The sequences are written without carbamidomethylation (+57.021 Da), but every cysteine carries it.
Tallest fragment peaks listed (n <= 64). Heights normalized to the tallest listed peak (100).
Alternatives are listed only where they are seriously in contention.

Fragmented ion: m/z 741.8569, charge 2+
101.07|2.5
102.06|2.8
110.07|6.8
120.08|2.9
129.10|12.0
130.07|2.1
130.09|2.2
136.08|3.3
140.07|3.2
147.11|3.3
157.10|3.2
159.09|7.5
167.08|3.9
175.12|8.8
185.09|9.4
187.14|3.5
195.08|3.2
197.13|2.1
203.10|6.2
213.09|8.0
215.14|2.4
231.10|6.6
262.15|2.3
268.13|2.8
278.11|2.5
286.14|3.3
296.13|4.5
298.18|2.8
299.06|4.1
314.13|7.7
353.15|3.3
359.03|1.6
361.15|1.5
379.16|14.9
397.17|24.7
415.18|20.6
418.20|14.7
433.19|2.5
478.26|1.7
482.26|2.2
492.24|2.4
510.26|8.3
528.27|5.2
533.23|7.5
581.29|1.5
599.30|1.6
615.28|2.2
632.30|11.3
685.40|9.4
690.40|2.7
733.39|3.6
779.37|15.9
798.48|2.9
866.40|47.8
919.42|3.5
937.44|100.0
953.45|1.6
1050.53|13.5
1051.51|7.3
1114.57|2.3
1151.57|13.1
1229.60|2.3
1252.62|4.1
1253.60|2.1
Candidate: ETTTIASFVDNER 99%
Modifications: none
Explained intensity: 63%
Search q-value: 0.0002
Source protein: Heat shock protein, putative (Tb10.389.0880, Q388X2)
Position in protein: 34-46
Taxon: Trypanosoma brucei
Order taken from the database: E1-T2, N11-E12
Assigned peaks: 937.44 = y8; 866.40 = y7; 415.18 = b4-H2O; 779.37 = y6; 418.20 = y3; 1050.53 = y9; 1151.57 = y10; 632.30 = y5; 175.12 = y1; 213.09 = b2-H2O; 314.13 = b3-H2O; 533.23 = y4; 231.10 = b2; 203.10 = a2; 528.27 = b5-H2O; 1252.62 = y11; 187.14 = int. TI-CO; 919.42 = y8-H2O; 120.08 = imm. F; 102.06 = a1; 433.19 = b4; 215.14 = int. TI; 615.28 = y5-NH3; 197.13 = int. TI-H2O; 599.30 = b6-H2O

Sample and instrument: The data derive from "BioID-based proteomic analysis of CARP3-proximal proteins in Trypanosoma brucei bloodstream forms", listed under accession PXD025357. Taxon: Trypanosoma brucei. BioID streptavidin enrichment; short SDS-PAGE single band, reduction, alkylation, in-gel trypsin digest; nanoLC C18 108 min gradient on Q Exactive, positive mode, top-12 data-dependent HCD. Sample conditions: material: cells; time: bloodstream form. Peptides were generated by digestion with trypsin. The mass spectrometer used for acquisition was Q Exactive. Fragments with a clear isotope pattern were recalculated as singly charged ions.